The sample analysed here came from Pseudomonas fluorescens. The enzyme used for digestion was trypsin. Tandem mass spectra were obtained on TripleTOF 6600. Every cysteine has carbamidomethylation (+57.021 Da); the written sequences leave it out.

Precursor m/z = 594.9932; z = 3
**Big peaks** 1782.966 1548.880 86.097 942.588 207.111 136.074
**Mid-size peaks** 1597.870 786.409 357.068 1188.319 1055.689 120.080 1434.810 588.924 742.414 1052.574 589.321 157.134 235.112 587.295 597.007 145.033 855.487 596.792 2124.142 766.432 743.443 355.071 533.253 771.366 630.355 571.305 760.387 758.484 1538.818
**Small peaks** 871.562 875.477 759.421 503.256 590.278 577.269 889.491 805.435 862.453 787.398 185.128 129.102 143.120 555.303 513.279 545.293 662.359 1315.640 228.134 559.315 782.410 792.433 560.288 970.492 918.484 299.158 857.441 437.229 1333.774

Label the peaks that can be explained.
immonium L/I = 86.097, y1-H2O = 129.102, immonium Y = 136.074, a2 = 207.111, b2 = 235.112, precursor-NH3+++ = 589.321, y6 = 758.484, y13-NH3++ = 766.432, y7 = 871.562, y8 = 942.588, y9 = 1055.689, y11 = 1333.774, y12 = 1434.810, y13 = 1548.880, precursor = 1782.966

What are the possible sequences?
AYNTDYIAIEQLLKK
Confidence in the match: near certain

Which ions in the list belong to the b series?
b2.

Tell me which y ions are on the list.
y6, y7, y8, y9, y11, y12 and y13.